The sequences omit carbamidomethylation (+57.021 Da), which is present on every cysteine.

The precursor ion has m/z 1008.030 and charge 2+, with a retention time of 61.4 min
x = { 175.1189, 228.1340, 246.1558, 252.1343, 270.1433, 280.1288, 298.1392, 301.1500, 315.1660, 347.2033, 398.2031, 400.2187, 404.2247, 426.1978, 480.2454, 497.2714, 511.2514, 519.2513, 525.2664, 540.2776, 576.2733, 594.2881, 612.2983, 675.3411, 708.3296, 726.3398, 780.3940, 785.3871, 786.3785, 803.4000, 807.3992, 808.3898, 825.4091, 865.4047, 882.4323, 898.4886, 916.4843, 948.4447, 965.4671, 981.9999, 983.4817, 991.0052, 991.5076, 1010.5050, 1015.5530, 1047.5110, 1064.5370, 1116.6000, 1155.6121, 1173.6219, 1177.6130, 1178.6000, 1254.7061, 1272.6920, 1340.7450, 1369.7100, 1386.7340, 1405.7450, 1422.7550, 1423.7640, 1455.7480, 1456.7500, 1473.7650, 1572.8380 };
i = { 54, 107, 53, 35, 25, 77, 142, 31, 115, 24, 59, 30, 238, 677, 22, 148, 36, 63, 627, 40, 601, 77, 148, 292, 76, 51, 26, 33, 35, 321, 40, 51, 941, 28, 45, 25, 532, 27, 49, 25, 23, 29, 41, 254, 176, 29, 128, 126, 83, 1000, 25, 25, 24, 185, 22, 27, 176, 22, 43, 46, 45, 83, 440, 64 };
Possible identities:
1. QSVQVSNVGTVLQVGDGTAR, almost certain
Monoisotopic mass: 2014.0443 Da
Cleavages seen: 17 of 19
Source protein: ATP synthase subunit alpha (atpA, P27179)
Neutral mass: 2014.045 Da
Order not shown by the fragments: Q1-V3
Fragment ions:
- 1173.62: y12
- 825.41: b8-NH3
- 426.20: b4-NH3
- 525.27: b5-NH3
- 576.27: y6
- 916.48: y9
- 1473.77: y15
- 803.40: y8
- 675.34: y7
- 404.22: y4
- 1272.69: y13
- 1015.55: y10
- 1386.73: y14
- 612.30: b6-NH3
- 298.14: b3-NH3
- 1116.60: y11
- 315.17: b3
- 228.13: int VQ
- 1456.75: y15-NH3
- 1155.61: y12-H2O
- 1572.84: y16
- 519.25: y5
- 175.12: y1
- 246.16: y2
- 726.34: b7-NH3
- 1423.76: b14-NH3 13C
- 882.43: b9-NH3
- 1455.75: y15-H2O
- 1422.76: b14-NH3
- 786.38: y8-NH3
- 785.39: y8-H2O
- 301.15: int VSN
- 400.22: int VSNV
- 1369.71: y14-NH3
- 347.20: y3
- 983.48: b10-NH3

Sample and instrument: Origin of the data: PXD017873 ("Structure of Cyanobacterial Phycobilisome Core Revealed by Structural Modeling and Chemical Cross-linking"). The sample material stems from Synechocystis sp. PCC 6803 substr. GT-S. Sample details: treatment: BS3 chemical cross-linking. The peptides come from proteins digested with trypsin. Instrument for these spectra: Q Exactive HF.